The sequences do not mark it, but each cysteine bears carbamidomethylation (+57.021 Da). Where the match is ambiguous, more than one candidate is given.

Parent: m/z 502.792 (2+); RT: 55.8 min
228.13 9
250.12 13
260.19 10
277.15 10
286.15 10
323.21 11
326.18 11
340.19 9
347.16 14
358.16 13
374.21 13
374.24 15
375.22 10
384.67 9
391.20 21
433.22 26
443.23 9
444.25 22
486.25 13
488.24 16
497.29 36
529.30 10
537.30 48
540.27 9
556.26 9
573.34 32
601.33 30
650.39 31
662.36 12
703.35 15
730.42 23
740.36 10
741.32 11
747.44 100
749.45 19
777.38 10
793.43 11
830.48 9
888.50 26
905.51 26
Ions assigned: 228.13 -> int. NI, 260.19 -> y2, 277.15 -> int. LY, 374.21 -> int. PLY, 374.24 -> y3, 391.20 -> int. LYN, 444.25 -> y8-H2O++, 537.30 -> y4, 601.33 -> int. PLYNI, 650.39 -> y5, 730.42 -> y6-NH3, 747.44 -> y6, 830.48 -> y7-H2O, 905.51 -> y8
Top hit: VGTPLYNIK [99%]
Modifications: none | Formula: C47H77N11O13 | Theoretical neutral mass: 1003.5702 Da | Explained intensity: 50% | Protein: Elongation factor 2 (eft201, O14460) | Position in protein: 761-769 | Taxon: Schizosaccharomyces pombe

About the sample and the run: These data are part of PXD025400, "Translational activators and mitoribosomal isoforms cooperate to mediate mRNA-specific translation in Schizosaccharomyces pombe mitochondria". The sample analysed here came from Schizosaccharomyces pombe 927. Conditions of this sample: material: mitochondria; extract: anti-cMyc immunoprecipitate. Protease used: trypsin. Acquisition instrument: timsTOF Pro.